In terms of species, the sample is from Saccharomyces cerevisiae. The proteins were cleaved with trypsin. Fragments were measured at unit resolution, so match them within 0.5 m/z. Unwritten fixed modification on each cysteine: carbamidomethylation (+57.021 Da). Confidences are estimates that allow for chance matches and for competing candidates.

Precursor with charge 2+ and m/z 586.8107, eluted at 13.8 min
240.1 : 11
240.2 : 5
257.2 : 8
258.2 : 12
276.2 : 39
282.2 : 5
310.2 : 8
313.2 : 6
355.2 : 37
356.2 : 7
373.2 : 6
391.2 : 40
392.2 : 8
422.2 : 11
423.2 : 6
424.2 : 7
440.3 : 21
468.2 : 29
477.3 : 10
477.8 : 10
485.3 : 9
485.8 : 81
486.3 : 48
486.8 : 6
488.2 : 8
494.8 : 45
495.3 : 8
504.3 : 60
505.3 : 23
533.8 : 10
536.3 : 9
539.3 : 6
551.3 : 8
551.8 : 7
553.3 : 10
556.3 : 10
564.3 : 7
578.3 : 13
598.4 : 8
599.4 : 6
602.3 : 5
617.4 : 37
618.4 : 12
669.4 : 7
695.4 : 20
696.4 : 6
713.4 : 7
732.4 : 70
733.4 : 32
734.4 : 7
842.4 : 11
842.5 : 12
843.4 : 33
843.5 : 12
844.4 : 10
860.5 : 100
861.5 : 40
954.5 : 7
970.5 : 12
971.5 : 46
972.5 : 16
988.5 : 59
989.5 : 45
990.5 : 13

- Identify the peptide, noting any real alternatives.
  AIQQDLLDEK (prob. 99%)

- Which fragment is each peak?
  y2-H2O (258.2), y2 (276.2), b3 (313.2), y3-H2O (373.2), y3 (391.2), y3 13C (392.2), b4-NH3 (424.2), y8++ (494.8), y4 (504.3), y4 13C (505.3), b5-NH3 (539.3), y9++ (551.3), b5 (556.3), y5 (617.4), y5 13C (618.4), b6 (669.4), y6 (732.4), y6 13C (733.4), y7-H2O (842.5), y7-NH3 (843.5), y7 (860.5), y7 13C (861.5), y8-H2O (970.5), y8 (988.5), y8 13C (989.5)